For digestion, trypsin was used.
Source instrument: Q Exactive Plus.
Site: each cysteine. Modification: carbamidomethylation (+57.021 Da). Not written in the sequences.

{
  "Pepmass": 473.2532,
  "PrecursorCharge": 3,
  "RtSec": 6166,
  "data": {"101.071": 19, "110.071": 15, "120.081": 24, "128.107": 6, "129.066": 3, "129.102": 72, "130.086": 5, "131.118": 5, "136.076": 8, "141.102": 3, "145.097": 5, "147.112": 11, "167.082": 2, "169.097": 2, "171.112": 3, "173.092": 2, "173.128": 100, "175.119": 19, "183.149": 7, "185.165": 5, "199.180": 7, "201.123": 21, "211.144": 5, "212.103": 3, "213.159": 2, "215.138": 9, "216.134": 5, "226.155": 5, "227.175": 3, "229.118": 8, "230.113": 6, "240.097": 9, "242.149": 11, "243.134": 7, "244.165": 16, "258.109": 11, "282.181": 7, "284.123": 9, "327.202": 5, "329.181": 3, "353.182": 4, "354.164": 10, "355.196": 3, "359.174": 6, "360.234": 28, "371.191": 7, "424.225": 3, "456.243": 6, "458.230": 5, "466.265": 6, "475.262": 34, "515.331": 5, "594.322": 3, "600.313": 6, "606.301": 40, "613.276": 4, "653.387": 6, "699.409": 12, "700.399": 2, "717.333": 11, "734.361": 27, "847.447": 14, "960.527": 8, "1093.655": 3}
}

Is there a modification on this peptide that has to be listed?
Nope.

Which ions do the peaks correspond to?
{"imm Q": 101.071, "a2": 173.128, "y1": 175.119, "int. LL-CO": 199.180, "b2": 201.123, "int. EL-CO": 215.138, "int. LL": 227.175, "int. QE-CO": 230.113, "int. QE-H2O": 240.097, "int. LQ": 242.149, "int. EL": 243.134, "int. QE": 258.109, "b3": 329.181, "int. LQE-H2O": 353.182, "y6-NH3^2": 359.174, "y3": 360.234, "int. LQE": 371.191, "y7^2": 424.225, "y4": 475.262, "y10-H2O^2": 600.313, "y5": 606.301, "y6-NH3": 717.333, "y6": 734.361, "y7": 847.447, "y8": 960.527}

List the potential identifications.
SLQELLQMDGKR, probability 99%

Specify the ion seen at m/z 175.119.
The peak at m/z 175.119 is the ion y1, which here means the last residue (R), charge 1+.

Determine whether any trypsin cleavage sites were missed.
1 (after K11).